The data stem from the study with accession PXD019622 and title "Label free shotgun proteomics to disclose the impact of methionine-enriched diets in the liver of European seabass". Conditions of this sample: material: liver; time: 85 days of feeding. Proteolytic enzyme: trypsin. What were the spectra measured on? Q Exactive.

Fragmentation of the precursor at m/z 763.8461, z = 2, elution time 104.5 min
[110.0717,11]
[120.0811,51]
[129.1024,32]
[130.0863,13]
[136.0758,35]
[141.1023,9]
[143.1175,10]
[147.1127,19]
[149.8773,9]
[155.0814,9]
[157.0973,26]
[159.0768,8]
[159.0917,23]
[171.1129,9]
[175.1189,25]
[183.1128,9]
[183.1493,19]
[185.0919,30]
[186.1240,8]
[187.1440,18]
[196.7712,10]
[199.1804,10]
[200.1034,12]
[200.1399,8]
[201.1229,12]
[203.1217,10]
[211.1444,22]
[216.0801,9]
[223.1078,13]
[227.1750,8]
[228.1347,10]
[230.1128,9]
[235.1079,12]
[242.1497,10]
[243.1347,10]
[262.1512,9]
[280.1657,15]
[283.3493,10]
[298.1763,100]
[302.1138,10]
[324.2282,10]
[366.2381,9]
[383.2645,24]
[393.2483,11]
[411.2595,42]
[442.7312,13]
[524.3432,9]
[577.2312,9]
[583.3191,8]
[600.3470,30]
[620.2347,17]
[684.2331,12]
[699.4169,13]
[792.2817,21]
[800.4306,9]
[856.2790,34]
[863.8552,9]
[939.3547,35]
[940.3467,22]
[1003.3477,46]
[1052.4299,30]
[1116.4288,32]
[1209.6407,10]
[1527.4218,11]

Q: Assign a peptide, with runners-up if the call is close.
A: SPLIIFGDC(+57.02)DM(+15.99)DK
P(correct): 99%

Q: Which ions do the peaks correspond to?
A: 298.1763 = b3, 120.0811 = Imm-F, 1003.3477 = y8, 411.2595 = b4, 939.3547 = y8-CH4SO, 856.2790 = y7, 1116.4288 = y9, 129.1024 = y1-H2O, 1052.4299 = y9-CH4SO, 185.0919 = b2, 157.0973 = a2, 383.2645 = a4, 792.2817 = y7-CH4SO, 147.1127 = y1, 620.2347 = y5-CH4SO, 280.1657 = b3-H2O, 130.0863 = y1-NH3, 684.2331 = y5, 393.2483 = b4-H2O, 324.2282 = int PLI, 524.3432 = b5

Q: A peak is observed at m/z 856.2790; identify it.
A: Peak at m/z 856.2790, assigned y7: the last 7 residues (GDCDMDK), charge 1+.